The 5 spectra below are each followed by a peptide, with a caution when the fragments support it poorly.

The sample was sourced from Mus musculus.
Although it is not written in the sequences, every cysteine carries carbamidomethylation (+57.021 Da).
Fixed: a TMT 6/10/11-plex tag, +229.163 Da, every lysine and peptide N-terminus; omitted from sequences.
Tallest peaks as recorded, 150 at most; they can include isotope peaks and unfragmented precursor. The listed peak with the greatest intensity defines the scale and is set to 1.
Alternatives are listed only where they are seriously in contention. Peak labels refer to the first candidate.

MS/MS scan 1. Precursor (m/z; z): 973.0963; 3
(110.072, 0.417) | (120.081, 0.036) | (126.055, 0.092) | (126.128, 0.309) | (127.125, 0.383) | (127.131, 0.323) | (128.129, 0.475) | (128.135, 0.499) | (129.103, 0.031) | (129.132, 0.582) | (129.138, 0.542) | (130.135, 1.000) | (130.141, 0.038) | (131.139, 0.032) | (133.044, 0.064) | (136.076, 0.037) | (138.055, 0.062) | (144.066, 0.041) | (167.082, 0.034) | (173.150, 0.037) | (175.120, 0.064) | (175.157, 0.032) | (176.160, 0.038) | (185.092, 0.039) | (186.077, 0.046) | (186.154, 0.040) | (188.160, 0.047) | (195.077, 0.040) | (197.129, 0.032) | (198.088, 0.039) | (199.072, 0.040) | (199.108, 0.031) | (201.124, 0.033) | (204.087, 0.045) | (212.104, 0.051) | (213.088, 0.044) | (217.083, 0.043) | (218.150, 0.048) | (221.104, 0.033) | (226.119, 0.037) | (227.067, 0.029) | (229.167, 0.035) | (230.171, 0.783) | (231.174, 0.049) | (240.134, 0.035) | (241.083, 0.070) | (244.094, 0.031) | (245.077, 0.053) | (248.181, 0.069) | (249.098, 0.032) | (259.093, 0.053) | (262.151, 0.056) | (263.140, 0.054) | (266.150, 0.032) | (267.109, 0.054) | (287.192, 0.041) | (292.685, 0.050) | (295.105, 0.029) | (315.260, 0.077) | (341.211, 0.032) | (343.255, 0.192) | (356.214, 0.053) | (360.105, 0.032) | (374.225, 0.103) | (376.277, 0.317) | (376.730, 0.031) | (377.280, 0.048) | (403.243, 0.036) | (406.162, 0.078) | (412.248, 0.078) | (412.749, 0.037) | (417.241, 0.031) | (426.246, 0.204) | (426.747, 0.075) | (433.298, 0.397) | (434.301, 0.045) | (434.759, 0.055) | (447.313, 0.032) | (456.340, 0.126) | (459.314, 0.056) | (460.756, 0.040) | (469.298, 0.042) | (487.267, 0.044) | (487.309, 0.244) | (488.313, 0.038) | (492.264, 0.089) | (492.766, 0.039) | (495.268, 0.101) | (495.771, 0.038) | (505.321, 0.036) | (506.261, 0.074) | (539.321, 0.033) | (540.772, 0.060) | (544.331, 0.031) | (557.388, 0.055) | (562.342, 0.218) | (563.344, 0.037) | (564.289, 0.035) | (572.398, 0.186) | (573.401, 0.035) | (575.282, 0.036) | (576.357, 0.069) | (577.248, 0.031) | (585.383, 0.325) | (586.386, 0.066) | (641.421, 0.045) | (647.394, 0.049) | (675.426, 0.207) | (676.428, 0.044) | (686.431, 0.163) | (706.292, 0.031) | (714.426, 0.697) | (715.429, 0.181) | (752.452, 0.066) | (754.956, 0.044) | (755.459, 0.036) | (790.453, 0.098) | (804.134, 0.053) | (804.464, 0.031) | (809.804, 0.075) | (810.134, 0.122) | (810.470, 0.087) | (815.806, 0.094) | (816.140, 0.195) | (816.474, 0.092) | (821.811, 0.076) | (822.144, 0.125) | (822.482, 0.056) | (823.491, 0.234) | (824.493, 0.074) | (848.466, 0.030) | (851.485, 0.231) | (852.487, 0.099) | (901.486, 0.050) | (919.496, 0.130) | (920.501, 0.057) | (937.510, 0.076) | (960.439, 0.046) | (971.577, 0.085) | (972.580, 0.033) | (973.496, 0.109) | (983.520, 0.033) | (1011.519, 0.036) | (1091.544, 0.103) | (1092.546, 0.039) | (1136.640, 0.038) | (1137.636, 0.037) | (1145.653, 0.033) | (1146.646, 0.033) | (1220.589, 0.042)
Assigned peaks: 130.135 reporter ion; 230.171 tag ion; 714.426 b_4; 129.132 reporter ion; 129.138 reporter ion; 128.135 reporter ion; 128.129 reporter ion; 110.072 Imm-H; 433.298 y_2; 127.125 reporter ion; 585.383 b_3; 127.131 reporter ion; 376.277 y_1; 126.128 reporter ion; 823.491 a_5; 851.485 b_5; 562.342 y_3; 675.426 y_4; 426.246 b_5^2+; 343.255 b_1; 715.429 b_4 isotope; 686.431 a_4; 919.496 y_6; 456.340 b_2; 1091.544 y_8; 852.487 b_5 isotope; 790.453 y_5; 315.260 a_1; 426.747 b_5^2+ isotope; 824.493 a_5 isotope; 506.261 b_6^2+; 241.083 int. EE-H2O; 586.386 b_3 isotope; 133.044 Imm-C(cam); 540.772 b_7-H3PO4^2+; 920.501 y_6 isotope; 557.388 a_3; 267.109 int. EH; 245.077 int. DE; 259.093 int. EE; 901.486 y_6-H2O; 231.174 tag ion isotope; 377.280 y_1 isotope; 434.301 y_2 isotope; 676.428 y_4 isotope; 217.083 int. SE; 1220.589 y_9; 199.072 int. SE-H2O; 1092.546 y_8 isotope; 130.141 reporter ion; 563.344 y_3 isotope; 1011.519 b_6; 983.520 a_6; 131.139 reporter ion; 249.098 int. EH-H2O; 360.105 int. DED; 417.241 b_5-H2O^2+; 544.331 y_3-H2O; 227.067 int. DE-H2O
Candidate: LLEEHCS[+79.9663]SSSEEEGDEDLEGK (confidence 0.65); else LLEEHCSS[+79.9663]SSEEEGDEDLEGK (confidence 0.10); else LLEEHCSSS[+79.9663]SEEEGDEDLEGK (confidence 0.10); else LLEEHCSSSS[+79.9663]EEEGDEDLEGK (confidence 0.10)
The site of the modification is ambiguous.

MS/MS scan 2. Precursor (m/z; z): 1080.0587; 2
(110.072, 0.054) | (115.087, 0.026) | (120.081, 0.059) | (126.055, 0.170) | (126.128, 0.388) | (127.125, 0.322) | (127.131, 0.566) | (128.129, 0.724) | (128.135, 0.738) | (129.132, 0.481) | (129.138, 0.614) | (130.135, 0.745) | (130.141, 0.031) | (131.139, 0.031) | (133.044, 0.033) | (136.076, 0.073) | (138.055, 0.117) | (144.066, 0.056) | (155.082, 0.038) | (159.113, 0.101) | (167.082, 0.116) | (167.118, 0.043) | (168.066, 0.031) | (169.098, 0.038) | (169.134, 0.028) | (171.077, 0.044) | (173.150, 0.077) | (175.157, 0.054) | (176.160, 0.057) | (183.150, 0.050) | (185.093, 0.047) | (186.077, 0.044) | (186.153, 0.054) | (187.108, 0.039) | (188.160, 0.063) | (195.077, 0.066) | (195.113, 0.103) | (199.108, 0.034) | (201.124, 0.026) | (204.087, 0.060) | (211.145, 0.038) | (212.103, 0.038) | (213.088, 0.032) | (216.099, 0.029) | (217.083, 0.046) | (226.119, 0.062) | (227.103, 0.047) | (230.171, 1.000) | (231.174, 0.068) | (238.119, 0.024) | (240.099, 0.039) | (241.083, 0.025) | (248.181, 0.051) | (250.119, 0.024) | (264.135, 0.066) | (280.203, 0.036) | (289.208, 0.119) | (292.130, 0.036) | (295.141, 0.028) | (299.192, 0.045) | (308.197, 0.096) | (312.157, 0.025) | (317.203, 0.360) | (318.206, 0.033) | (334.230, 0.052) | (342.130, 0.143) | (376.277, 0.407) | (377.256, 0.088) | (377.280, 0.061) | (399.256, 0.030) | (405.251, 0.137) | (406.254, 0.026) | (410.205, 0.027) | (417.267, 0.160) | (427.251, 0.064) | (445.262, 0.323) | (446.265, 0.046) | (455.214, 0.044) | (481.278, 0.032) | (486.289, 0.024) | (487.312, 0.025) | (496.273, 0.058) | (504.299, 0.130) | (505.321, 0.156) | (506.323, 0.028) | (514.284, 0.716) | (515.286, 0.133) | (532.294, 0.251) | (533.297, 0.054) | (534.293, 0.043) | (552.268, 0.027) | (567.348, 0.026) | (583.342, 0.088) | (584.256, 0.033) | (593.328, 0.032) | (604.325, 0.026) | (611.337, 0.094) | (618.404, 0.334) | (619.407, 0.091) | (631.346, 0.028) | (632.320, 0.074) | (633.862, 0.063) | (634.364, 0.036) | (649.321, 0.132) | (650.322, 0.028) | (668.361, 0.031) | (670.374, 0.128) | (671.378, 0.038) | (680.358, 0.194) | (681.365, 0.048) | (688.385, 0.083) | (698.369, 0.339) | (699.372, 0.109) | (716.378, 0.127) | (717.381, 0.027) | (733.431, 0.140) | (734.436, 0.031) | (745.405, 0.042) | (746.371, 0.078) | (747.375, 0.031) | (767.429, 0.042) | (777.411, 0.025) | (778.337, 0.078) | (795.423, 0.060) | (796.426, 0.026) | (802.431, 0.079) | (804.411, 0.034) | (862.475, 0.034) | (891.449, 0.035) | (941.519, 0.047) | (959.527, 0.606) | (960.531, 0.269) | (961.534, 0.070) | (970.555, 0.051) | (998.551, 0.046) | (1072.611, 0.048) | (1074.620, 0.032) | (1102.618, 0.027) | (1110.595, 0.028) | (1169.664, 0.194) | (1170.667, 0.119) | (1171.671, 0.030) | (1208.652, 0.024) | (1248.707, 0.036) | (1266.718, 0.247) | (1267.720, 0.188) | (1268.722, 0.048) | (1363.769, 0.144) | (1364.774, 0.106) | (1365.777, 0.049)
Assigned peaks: 230.171 tag ion; 130.135 reporter ion; 128.135 reporter ion; 128.129 reporter ion; 514.284 b_3-H2O; 129.138 reporter ion; 959.527 y_6; 127.131 reporter ion; 129.132 reporter ion; 376.277 y_1; 126.128 reporter ion; 317.203 b_1; 698.369 b_5-H3PO4; 618.404 y_3; 445.262 b_2; 127.125 reporter ion; 960.531 y_6 isotope; 532.294 b_3; 1266.718 y_9; 1169.664 y_8; 1267.720 y_9 isotope; 417.267 a_2; 505.321 y_2; 1363.769 y_10; 342.130 int. PED; 733.431 y_4; 405.251 int. PPPL; 515.286 b_3-H2O isotope; 649.321 int. PPLPED; 504.299 a_3; 289.208 a_1; 1170.667 y_8 isotope; 167.082 int. SP-H2O; 699.372 b_5-H3PO4 isotope; 1364.774 y_10 isotope; 195.113 int. PP; 308.197 int. PPL; 611.337 b_4-H2O; 619.407 y_3 isotope; 778.337 b_5-H2O; 961.534 y_6 2nd isotope; 231.174 tag ion isotope; 427.251 b_2-H2O; 633.862 y_9^2+; 377.280 y_1 isotope; 795.423 b_6-H3PO4; 533.297 b_3 isotope; 183.150 int. PL-CO; 1365.777 y_10 2nd isotope; 1072.611 y_7; 1268.722 y_9 2nd isotope; 185.093 int. SP; 227.103 int. PE; 941.519 y_6-H2O; 446.265 b_2 isotope; 455.214 int. LPED; 167.118 int. PP-CO; 534.293 int. PPLPE; 211.145 int. PL; 1248.707 y_9-H2O; 634.364 y_9^2+ isotope; 862.475 y_5; 199.108 int. PE-CO; 318.206 b_1 isotope; 584.256 int. PEDLE; 734.436 y_4 isotope; 131.139 reporter ion; 130.141 reporter ion; 1171.671 y_8 2nd isotope; 216.099 int. QS; 506.323 y_2 isotope; 650.322 int. PPLPED isotope; 631.346 int. PPPLPE; 1102.618 b_9-H3PO4; 552.268 int. PLPED; 406.254 int. PPPL isotope; 796.426 b_6-H3PO4 isotope; 487.312 y_2-H2O
Candidate: SQSPS[+79.9663]PPPLPEDLEK (confidence 0.80); else SQS[+79.9663]PSPPPLPEDLEK (confidence 0.20)
The site of the modification is ambiguous.

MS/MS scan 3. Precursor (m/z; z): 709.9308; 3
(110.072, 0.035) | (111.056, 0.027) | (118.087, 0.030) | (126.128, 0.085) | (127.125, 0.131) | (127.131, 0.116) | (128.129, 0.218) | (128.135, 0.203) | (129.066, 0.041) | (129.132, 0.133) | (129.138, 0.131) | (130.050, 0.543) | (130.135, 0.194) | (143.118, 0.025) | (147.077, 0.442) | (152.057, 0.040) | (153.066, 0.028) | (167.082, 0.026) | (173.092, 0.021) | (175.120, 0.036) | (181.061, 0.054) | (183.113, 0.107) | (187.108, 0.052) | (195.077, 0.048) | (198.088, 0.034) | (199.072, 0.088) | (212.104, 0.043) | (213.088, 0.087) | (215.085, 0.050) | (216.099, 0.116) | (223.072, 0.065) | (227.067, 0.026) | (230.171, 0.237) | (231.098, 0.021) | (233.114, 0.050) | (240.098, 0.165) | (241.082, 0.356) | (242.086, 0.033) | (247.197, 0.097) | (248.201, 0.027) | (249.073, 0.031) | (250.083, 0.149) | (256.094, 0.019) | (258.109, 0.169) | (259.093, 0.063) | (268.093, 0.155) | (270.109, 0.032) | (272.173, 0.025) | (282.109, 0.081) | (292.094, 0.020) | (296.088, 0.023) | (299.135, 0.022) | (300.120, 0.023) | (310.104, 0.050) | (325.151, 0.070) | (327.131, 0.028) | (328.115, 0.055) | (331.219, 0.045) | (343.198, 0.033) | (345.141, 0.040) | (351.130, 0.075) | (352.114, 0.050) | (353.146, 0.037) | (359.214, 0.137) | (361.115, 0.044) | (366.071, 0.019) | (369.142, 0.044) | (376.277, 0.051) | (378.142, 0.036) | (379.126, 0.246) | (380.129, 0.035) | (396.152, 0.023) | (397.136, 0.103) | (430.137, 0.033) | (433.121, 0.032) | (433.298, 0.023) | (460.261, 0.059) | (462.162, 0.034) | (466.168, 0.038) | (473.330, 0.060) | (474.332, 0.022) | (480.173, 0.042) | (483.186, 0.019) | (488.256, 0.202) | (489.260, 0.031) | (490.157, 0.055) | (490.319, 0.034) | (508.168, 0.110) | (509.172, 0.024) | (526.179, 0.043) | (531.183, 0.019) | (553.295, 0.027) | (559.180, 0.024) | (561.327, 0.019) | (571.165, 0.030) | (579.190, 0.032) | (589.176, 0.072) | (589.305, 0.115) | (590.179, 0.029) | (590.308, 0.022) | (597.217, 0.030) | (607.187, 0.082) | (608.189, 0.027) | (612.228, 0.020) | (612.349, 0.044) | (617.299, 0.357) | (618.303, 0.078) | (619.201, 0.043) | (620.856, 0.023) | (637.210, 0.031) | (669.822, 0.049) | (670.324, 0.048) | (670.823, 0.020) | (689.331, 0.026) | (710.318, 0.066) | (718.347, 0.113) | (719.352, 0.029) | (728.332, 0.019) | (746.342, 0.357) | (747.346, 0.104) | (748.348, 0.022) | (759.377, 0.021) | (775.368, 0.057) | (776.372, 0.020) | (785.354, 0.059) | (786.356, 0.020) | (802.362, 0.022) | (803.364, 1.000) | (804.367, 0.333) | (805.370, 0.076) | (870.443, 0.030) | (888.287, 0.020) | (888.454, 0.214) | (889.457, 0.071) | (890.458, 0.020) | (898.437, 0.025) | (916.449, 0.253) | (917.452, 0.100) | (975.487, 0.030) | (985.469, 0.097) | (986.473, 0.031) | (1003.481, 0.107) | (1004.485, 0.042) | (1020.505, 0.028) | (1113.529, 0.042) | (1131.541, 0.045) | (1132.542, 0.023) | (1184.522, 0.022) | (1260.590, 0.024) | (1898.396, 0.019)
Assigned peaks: 803.364 b_5; 147.077 y_1; 746.342 b_4; 617.299 b_3; 804.367 b_5 isotope; 916.449 b_6; 230.171 tag ion; 128.129 reporter ion; 888.454 a_6; 128.135 reporter ion; 488.256 b_2; 130.135 reporter ion; 258.109 y_2-H2O; 359.214 b_1; 129.132 reporter ion; 129.138 reporter ion; 127.125 reporter ion; 127.131 reporter ion; 216.099 int. SQ; 589.305 a_3; 718.347 a_4; 1003.481 b_7; 747.346 b_4 isotope; 917.452 b_6 isotope; 985.469 b_7-H2O; 126.128 reporter ion; 618.303 b_3 isotope; 805.370 b_5 2nd isotope; 889.457 a_6 isotope; 259.093 y_2-NH3; 460.261 a_2; 785.354 b_5-H2O; 775.368 a_5; 331.219 a_1; 1131.541 b_8; 1113.529 b_8-H2O; 1004.485 b_7 isotope; 129.066 y_1-H2O; 345.141 int. SQE; 198.088 int. SQ-H2O; 986.473 b_7-H2O isotope; 489.260 b_2 isotope; 975.487 a_7; 719.352 a_4 isotope; 327.131 int. SQE-H2O; 898.437 b_6-H2O; 1260.590 b_9; 1132.542 b_8 isotope; 748.348 b_4 2nd isotope; 590.308 a_3 isotope; 776.372 a_5 isotope; 786.356 b_5-H2O isotope; 890.458 a_6 2nd isotope; 728.332 b_4-H2O
Candidate: EEEEGISQES[+79.9663]S[+79.9663]EEEQ (confidence 0.98)

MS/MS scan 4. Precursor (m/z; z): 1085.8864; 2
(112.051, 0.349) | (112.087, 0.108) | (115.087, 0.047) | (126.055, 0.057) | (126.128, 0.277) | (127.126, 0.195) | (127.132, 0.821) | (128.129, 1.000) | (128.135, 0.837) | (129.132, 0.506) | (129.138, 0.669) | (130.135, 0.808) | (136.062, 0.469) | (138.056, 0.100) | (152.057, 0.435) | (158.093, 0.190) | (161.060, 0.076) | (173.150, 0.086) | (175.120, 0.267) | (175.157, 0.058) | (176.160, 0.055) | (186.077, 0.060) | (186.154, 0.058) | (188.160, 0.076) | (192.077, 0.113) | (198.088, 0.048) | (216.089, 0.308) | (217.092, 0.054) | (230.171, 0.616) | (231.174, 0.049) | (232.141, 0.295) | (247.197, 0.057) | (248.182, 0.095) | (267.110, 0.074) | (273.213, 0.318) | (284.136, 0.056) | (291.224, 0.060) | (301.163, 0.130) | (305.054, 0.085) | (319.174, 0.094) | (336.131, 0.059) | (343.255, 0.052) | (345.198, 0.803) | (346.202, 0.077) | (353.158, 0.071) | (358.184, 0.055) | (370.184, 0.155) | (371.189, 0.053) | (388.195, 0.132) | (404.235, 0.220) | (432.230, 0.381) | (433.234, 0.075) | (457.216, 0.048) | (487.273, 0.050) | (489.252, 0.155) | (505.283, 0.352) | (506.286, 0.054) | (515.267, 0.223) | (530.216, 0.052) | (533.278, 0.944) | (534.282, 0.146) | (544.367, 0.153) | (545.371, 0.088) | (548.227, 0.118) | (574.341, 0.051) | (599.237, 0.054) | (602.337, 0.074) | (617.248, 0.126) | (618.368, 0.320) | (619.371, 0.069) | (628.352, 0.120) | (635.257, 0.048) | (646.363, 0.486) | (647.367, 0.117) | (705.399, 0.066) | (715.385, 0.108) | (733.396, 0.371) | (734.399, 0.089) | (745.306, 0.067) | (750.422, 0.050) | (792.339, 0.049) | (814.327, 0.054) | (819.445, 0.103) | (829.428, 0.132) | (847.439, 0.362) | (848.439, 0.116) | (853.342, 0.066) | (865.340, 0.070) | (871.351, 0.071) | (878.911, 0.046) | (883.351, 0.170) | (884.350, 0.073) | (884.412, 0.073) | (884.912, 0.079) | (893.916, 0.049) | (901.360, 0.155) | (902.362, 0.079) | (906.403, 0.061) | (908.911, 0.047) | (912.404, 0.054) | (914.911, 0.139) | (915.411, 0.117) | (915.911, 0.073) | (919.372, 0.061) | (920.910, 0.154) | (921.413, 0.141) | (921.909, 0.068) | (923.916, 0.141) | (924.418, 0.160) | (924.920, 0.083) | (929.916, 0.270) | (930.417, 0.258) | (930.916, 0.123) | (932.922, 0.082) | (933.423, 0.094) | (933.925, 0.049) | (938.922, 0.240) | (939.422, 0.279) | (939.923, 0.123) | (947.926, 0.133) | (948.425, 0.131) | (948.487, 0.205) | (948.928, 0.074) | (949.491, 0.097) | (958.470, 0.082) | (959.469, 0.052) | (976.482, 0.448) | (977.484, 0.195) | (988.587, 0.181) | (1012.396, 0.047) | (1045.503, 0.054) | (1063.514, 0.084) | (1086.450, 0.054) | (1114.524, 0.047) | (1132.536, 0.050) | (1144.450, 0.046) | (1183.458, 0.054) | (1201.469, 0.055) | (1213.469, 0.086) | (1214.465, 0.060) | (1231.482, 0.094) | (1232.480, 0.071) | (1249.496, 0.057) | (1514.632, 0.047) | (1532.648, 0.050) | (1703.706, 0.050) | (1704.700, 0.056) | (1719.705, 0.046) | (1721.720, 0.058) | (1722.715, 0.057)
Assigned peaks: 128.129 reporter ion; 533.278 b_3; 128.135 reporter ion; 127.132 reporter ion; 130.135 reporter ion; 345.198 b_1; 129.138 reporter ion; 230.171 tag ion; 129.132 reporter ion; 646.363 b_4; 976.482 b_7; 432.230 b_2; 733.396 b_5; 847.439 b_6; 505.283 a_3; 618.368 a_4; 232.141 y_2; 126.128 reporter ion; 175.120 y_1; 515.267 b_3-H2O; 404.235 a_2; 948.487 a_7; 977.484 b_7 isotope; 127.126 reporter ion; 158.093 y_1-NH3; 534.282 b_3 isotope; 829.428 b_6-H2O; 388.195 y_4-H3PO4; 301.163 y_3-H3PO4; 628.352 b_4-H2O; 548.227 y_5-H3PO4; 647.367 b_4 isotope; 848.439 b_6 isotope; 112.087 Imm-R-NH3; 715.385 b_5-H2O; 819.445 a_6; 949.491 a_7 isotope; 734.399 b_5 isotope; 1063.514 b_8; 958.470 b_7-H2O; 346.202 b_1 isotope; 433.234 b_2 isotope; 619.371 a_4 isotope; 705.399 a_5; 506.286 a_3 isotope; 1045.503 b_8-H2O; 959.469 b_7-H2O isotope; 1132.536 b_9-H3PO4; 231.174 tag ion isotope
Candidate: DSTISNESS[+79.9663]QS[+79.9663]CSS[+79.9663]GR (confidence 0.45); else DSTISNESS[+79.9663]QS[+79.9663]CS[+79.9663]SGR (confidence 0.35); else DSTISNES[+79.9663]S[+79.9663]QSCSS[+79.9663]GR (confidence 0.05)
The site of the modification is ambiguous.

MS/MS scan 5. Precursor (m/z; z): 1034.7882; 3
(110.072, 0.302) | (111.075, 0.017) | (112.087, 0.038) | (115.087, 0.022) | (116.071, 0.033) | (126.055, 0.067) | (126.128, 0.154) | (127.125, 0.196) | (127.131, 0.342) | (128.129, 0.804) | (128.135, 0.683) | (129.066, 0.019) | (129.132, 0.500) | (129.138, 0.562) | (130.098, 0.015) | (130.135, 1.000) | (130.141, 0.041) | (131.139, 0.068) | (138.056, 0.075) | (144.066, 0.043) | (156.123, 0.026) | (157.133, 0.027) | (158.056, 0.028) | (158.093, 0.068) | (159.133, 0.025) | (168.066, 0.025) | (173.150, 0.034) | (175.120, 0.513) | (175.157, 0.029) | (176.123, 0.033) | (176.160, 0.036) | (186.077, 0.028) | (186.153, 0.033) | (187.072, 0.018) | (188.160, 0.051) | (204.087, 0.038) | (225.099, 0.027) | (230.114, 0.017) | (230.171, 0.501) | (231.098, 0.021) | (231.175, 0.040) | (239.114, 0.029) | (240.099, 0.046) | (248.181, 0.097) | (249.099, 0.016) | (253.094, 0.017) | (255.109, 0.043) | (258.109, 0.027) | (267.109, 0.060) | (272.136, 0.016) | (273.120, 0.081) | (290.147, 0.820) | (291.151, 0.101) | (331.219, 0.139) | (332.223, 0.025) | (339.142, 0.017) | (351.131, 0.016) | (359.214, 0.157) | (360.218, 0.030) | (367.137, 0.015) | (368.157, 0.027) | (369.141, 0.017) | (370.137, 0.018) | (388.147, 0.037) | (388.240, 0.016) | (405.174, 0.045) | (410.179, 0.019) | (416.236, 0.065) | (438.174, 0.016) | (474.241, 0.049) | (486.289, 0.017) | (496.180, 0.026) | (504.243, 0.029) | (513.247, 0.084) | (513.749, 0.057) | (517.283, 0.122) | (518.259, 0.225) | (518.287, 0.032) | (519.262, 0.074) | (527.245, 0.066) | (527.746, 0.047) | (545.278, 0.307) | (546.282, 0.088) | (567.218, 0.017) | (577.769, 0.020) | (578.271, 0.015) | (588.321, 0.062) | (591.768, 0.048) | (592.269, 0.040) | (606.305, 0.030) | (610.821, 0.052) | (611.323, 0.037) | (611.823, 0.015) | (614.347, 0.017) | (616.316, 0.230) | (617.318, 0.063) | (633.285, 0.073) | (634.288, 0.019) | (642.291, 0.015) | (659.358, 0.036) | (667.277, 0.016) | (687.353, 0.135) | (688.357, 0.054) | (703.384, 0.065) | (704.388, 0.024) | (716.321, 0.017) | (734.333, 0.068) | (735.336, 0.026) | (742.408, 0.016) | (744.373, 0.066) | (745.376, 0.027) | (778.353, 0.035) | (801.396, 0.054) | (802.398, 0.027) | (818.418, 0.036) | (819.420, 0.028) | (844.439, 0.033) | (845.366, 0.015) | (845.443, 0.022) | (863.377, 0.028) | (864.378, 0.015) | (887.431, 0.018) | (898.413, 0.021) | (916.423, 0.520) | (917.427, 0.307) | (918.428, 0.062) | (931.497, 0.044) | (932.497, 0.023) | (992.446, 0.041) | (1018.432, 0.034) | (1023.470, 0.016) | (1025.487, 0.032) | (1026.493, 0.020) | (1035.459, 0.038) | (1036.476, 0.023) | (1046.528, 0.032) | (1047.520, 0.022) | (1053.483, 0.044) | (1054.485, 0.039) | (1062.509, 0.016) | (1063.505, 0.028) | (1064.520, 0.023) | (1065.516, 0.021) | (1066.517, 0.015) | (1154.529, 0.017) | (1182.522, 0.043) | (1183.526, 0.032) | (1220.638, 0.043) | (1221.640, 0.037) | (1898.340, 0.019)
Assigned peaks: 130.135 reporter ion; 290.147 y_2; 128.129 reporter ion; 128.135 reporter ion; 129.138 reporter ion; 916.423 b_8; 175.120 y_1; 230.171 tag ion; 129.132 reporter ion; 127.131 reporter ion; 917.427 b_8 isotope; 545.278 b_3; 110.072 Imm-H; 616.316 b_4; 518.259 y_4; 127.125 reporter ion; 359.214 b_1; 126.128 reporter ion; 331.219 a_1; 687.353 b_5; 517.283 a_3; 291.151 y_2 isotope; 546.282 b_3 isotope; 273.120 y_2-NH3; 519.262 y_4 isotope; 633.285 y_5; 158.093 y_1-NH3; 131.139 reporter ion; 734.333 y_6; 744.373 b_6; 527.245 b_9^2+; 416.236 b_2; 703.384 int. DKET; 617.318 b_4 isotope; 918.428 b_8 2nd isotope; 588.321 a_4; 267.109 int. HE; 801.396 b_7; 688.357 b_5 isotope; 610.821 y_8^2+; 591.768 b_10^2+; 527.746 b_9^2+ isotope; 240.099 int. GEA-H2O; 405.174 y_3; 1053.483 b_9; 1220.638 y_8; 1182.522 b_10; 130.141 reporter ion; 592.269 b_10^2+ isotope; 231.175 tag ion isotope; 1054.485 b_9 isotope; 112.087 Imm-R-NH3; 611.323 y_8^2+ isotope; 1221.640 y_8 isotope; 388.147 y_3-NH3; 659.358 a_5; 176.123 y_1 isotope; 1025.487 a_9; 1183.526 b_10 isotope; 518.287 a_3 isotope; 360.218 b_1 isotope; 239.114 int. HE-CO; 863.377 y_7; 802.398 b_7 isotope; 258.109 int. GEA; 225.099 int. DH-CO; 368.157 int. HET; 745.376 b_6 isotope; 735.336 y_6 isotope; 332.223 a_1 isotope; 704.388 int. DKET isotope; 231.098 int. ET; 898.413 b_8-H2O; 1026.493 a_9 isotope; 634.288 y_5 isotope; 129.066 int. AG; 187.072 int. GE; 1154.529 a_10; 253.094 int. DH; 716.321 y_6-H2O; 111.075 Imm-H isotope; 388.240 a_2; 249.099 int. HE-H2O; 272.136 y_2-H2O; 864.378 y_7 isotope; 611.823 y_8^2+ 2nd isotope; 367.137 int. GGDH; 845.366 y_7-H2O; 642.291 b_11^2+
Candidate: EGEAAGGDHETES[+79.9663]TSDKETDIDDR (confidence 0.40); else EGEAAGGDHETESTS[+79.9663]DKETDIDDR (confidence 0.40); else EGEAAGGDHETEST[+79.9663]SDKETDIDDR (confidence 0.15)
The site of the modification is ambiguous.